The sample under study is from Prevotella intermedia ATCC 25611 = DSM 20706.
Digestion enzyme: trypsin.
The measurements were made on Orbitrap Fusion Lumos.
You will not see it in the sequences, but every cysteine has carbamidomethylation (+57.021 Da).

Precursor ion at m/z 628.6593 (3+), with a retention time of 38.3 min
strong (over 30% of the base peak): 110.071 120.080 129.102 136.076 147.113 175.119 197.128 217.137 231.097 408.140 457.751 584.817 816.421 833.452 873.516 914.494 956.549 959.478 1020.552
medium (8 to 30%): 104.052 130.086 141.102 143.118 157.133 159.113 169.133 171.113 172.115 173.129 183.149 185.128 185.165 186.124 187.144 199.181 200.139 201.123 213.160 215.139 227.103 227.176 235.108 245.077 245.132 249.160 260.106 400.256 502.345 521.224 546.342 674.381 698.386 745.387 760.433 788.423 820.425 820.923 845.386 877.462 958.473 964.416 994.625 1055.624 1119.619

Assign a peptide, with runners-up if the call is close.
* MLDEYLVM(+15.99)LEEAKKR (prob. 0.99)

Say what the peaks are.
104.052 [immonium M] | 136.076 [immonium Y] | 175.119 [y1] | 217.137 [a2] | 245.132 [b2] | 408.140 [int DEY] | 502.345 [y4] | 521.224 [int LDEY] | 698.386 [y11++] | 760.433 [y6] | 788.423 [y13-CH4SO++] | 820.425 [y13++] | 820.923 [y13++ iso1] | 873.516 [y7] | 956.549 [y8-CH4SO] | 1020.552 [y8] | 1055.624 [y9-CH4SO] | 1119.619 [y9]

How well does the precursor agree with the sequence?
The expected m/z is 628.6584, making the error +1.5 ppm.

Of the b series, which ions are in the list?
b2.

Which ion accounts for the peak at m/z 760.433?
m/z 760.433 represents y6, namely the last 6 residues (EEAKKR), charge 1+.

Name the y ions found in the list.
y1, y4, y6, y7, y8, y9, y11 and y13.